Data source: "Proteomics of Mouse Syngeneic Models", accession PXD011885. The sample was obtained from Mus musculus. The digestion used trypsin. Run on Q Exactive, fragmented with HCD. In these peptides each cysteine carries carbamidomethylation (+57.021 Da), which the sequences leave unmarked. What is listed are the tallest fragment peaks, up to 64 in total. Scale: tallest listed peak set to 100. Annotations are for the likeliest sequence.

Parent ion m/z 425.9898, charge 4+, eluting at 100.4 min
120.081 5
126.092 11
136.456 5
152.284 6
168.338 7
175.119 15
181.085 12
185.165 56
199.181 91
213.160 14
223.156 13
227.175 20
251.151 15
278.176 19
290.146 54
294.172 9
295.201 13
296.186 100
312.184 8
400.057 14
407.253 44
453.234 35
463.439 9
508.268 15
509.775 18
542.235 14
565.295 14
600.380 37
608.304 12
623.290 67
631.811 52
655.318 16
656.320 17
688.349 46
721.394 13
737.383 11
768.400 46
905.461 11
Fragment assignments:
175.119  y1 +R
290.146  y2 +D
542.235  y4 +HD
655.318  y5 +L
768.400  y6 +L
905.461  y7 +H
453.234  y7 2+
509.775  y8 2+ +I
631.811  y10 2+ +DE
688.349  y11 2+ +L
227.175  b2 +LI
565.295  y9-H2O 2+
199.181  a2
185.165  internal-IV-CO
213.160  internal-IV
223.156  internal-IH-CO
251.151  internal-IH
Ranked matches:
1. LIVLDEIHLLHDDR (confident)
Mods: none | Mass error: +2.6 ppm | Bond coverage: 10 of 13 | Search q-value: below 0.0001 | Organism: Mus musculus | Neutral mass: 1699.930 Da | Order not fixed by the main ion series: D5-E6, H11-D12